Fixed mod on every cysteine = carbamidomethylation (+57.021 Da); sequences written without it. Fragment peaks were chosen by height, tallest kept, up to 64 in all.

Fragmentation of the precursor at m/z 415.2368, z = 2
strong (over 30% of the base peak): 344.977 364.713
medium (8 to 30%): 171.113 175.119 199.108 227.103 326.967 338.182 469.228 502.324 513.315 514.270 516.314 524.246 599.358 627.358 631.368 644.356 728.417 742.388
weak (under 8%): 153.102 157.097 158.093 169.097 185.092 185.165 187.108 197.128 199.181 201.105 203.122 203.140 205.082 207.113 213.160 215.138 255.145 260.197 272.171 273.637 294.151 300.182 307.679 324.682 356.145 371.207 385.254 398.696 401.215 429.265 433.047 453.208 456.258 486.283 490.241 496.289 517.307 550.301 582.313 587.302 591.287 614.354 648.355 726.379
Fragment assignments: {"y2 +LK": 260.20, "y4 +EL": 502.32, "y5 +E": 631.37, "y6 +P": 728.42, "y6 2+": 364.71, "b2 +TP": 199.11, "a2": 171.11, "int PEE": 356.15, "int PEEL": 469.23, "int PEELL": 582.31}
Match: TPEELLK
Match probability: 95%
Modified residues: none | Formula: C37H64N8O13 | Explained intensity: 25% | Precursor neutral mass: 828.459 Da | Order not fixed by the main ion series: E4-L5, L6-K7

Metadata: The sample originates from Aquifex aeolicus. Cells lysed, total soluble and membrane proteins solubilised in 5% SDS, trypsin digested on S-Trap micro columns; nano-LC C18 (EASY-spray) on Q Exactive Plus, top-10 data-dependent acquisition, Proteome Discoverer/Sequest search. Recorded for this sample: strain: VF5; material: cells; medium: SME mineral medium with thiosulfate under H2/CO2; time: late exponential phase; extract: total protein extract (5% SDS), S-Trap digestion. Digestion of the proteins employed trypsin. The experiment used HCD for fragmentation.